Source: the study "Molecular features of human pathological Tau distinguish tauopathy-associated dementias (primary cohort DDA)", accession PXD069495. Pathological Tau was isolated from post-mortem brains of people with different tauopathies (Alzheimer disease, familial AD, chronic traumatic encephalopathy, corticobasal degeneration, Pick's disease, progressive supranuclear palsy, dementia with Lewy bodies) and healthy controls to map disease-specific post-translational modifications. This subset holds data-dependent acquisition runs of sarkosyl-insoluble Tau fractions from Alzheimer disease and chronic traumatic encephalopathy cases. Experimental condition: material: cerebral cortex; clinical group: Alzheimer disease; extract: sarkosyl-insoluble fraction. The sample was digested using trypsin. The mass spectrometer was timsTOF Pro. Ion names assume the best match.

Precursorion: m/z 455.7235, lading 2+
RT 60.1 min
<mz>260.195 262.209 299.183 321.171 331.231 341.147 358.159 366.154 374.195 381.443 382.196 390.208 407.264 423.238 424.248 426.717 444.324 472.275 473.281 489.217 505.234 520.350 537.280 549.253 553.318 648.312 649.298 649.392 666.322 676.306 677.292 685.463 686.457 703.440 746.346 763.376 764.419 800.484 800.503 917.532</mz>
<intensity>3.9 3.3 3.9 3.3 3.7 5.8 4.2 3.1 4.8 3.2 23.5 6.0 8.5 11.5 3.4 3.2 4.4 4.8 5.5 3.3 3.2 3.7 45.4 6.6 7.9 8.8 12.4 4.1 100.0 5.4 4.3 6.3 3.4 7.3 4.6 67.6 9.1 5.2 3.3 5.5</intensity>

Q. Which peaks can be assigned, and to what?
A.
341.15  internal PEN
382.20  y6++
423.24  y3
537.28  y4
648.31  y5-H2O
649.30  y5-NH3
666.32  y5
746.35  y6-NH3
763.38  y6

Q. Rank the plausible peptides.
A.
1. FPENFTR (firm, 99%)

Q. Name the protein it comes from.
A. Amphiphysin (AMPH, P49418), residues 686 to 692.

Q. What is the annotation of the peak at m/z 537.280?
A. The annotation at m/z 537.280 is y4, which stands for the last 4 residues (NFTR), charge 1+.

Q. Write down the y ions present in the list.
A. y3, y4, y5 and y6.